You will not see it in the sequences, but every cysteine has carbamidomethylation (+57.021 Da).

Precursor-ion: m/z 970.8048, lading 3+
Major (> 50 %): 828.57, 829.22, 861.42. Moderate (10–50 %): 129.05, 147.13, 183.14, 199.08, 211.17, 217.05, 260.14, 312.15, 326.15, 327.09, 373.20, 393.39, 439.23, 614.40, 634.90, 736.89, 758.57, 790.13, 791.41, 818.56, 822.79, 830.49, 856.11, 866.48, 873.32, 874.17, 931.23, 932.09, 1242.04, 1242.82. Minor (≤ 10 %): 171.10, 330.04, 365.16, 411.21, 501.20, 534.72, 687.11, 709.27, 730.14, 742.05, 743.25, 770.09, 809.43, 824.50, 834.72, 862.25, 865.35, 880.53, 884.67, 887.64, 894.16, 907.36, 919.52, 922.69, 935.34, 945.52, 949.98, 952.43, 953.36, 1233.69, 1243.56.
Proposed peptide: ESLPLDLS[Phospho]DDQSNSKKQDSEIQILK - 85%; alternatively another sequence or form - 15%
Mods: phosphorylation on S8
Calculated mass: 2909.3907 Da
Intensity explained: 40%
Source protein: Nuclear valosin-containing protein-like (Nvl, Q9DBY8)
Location: 183-207
Species: Mus musculus
Stretches of unproven order: E1-S2, L5-S8, S12-K16, S19-E20
Annotated peaks: 129.05 y1-H2O, 147.13 y1, 199.08 b2-H2O, 217.05 b2, 260.14 y2, 312.15 b3-H2O, 330.04 b3, 373.20 y3, 501.20 y4, 614.40 y5, 791.41 b14^2 or y20^3, 809.43 y14^2, 829.22 y21^3, 830.49 y7, 861.42 y22^3, 873.32 y15^2, 884.67 b23^3, 907.36 a8, 919.52 b16^2, 931.23 y16^2, 935.34 b8, 945.52 y8, 952.43 b9-H3PO4, 1233.69 y21-H2O^2, 1242.82 y21^2

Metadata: Organism: Mus musculus. The sample: material: foetal testis; time: embryonic day 16.5; genotype: Spocd1 HA-tagged (Spocd1HA/+); treatment: benzonase; extract: anti-HA immunoprecipitation. Protease for the digest: trypsin. The peptide ions were fragmented by HCD; the mass spectrometer was Orbitrap Fusion Lumos. MS2 resolution: low (0.5 m/z tolerance).